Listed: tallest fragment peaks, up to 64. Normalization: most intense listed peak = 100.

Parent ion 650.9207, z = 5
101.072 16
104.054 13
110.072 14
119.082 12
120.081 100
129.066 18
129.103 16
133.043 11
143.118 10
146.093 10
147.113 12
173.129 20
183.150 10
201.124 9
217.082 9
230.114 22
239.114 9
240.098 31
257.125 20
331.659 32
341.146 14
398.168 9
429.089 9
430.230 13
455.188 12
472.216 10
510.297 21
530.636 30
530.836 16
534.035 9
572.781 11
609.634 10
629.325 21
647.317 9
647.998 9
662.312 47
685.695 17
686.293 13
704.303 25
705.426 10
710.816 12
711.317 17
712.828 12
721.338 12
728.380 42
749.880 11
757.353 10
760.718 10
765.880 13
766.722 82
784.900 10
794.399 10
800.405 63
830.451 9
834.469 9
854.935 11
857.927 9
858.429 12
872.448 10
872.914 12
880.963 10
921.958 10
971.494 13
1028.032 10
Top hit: TQTVC(cam)NFTDGALVQHQEWDGKESTITRK selected as M+1
Estimated confidence: high, 90%
Modified residues: carbamidomethylation on C5; Molecular formula: C138H217N41O48S; Theoretical neutral mass: 3248.5520 Da; Share of listed intensity explained: 54%; Cleavages seen: 14 of 27
Annotation: Imm-Q = 101.072; Imm-H = 110.072; Imm-F = 120.081; internal GA = 129.066; y1-H2O = 129.103; Imm-C(cam) = 133.043; y1 = 147.113; internal TV-CO = 173.129; internal TV = 201.124; internal TD = 217.082; b2 = 230.114; b4 = 430.230; y9^2 = 510.297; prec-NH3^5 = 647.317; y16^3 = 647.998; y17^3 = 685.695; b6-H2O = 686.293; b6 = 704.303; y6 = 705.426; y19^3 = 728.380; y20^3 = 766.722; y21^3 = 800.405; y7 = 834.469; y14^2 = 857.927; y14^2 iso1 = 858.429; y15^2 = 921.958; y16^2 = 971.494; y17^2 = 1028.032

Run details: Material from Homo sapiens was analysed. The peptides result from digestion with trypsin. The fragments were produced by HCD.